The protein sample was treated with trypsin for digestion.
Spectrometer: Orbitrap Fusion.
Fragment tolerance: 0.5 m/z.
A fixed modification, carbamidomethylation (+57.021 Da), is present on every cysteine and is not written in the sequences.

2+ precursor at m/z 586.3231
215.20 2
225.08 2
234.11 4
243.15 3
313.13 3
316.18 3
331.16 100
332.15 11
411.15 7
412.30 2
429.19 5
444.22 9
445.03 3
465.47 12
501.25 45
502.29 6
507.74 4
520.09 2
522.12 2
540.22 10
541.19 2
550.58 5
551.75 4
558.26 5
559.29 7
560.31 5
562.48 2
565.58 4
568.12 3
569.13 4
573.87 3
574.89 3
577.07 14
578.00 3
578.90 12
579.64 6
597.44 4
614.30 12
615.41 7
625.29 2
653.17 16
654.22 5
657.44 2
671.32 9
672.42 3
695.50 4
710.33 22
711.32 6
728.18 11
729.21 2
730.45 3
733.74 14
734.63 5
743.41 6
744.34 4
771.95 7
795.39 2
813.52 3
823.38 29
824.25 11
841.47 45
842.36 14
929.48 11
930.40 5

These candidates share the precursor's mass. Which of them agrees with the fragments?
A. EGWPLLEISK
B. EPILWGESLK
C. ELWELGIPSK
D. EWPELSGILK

Option: C; peptide: ELWELGIPSK.

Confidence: 99%
Fragment matches: 215.20 -> a2 | 225.08 -> b2-H2O | 234.11 -> y2 | 243.15 -> b2 | 313.13 -> y3-H2O | 331.16 -> y3 | 411.15 -> b3-H2O | 412.30 -> b3-H2O isotope | 429.19 -> b3 | 444.22 -> y4 | 445.03 -> y4 isotope | 465.47 -> y8 2+ | 501.25 -> y5 | 502.29 -> y5 isotope | 540.22 -> b4-H2O | 558.26 -> b4 | 577.07 -> prec-H2O 2+ | 614.30 -> y6 | 671.32 -> b5 | 672.42 -> b5 isotope | 710.33 -> b6-H2O | 711.32 -> b6-H2O isotope | 728.18 -> b6 | 729.21 -> b6 isotope | 743.41 -> y7 | 823.38 -> b7-H2O | 824.25 -> b7-H2O isotope | 841.47 -> b7 | 842.36 -> b7 isotope | 929.48 -> y8 | 930.40 -> y8 isotope